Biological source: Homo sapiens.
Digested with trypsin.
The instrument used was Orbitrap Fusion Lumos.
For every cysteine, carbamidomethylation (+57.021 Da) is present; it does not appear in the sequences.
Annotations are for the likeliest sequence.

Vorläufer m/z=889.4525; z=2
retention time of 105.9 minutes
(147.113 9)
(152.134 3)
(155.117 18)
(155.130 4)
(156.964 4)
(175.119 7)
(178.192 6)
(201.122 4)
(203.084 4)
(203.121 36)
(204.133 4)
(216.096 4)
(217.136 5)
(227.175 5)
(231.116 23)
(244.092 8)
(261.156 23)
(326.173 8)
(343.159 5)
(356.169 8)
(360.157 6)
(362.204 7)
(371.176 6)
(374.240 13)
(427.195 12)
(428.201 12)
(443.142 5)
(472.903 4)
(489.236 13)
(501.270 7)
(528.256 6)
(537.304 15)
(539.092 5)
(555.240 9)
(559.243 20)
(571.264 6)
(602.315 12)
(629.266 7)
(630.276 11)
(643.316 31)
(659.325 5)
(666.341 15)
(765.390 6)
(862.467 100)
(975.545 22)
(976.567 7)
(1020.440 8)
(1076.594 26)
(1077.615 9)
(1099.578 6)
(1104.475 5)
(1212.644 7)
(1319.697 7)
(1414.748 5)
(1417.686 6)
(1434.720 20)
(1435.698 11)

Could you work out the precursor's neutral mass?
1776.890 Da; that is (m/z − 1.00728) times 2.

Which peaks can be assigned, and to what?
147.11  y1+
203.12  a2+
204.13  y2+
216.10  int NE-CO
231.12  b2+
244.09  int NE
261.16  y3+
326.17  int PVE
343.16  int IDN
360.16  int MID
374.24  y4+
489.24  int PVEY
537.30  y5+
602.32  int PVEYL
666.34  y6+
765.39  y14-H2O++
862.47  y8+
975.55  y9+
1076.59  y10+
1319.70  y12+
1417.69  y13-NH3+
1434.72  y13+

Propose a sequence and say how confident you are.
VMIDNETLPVEYLGGK (prob. 99%)

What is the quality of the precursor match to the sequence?
A theoretical m/z of 889.4557 puts the error at -3.6 ppm.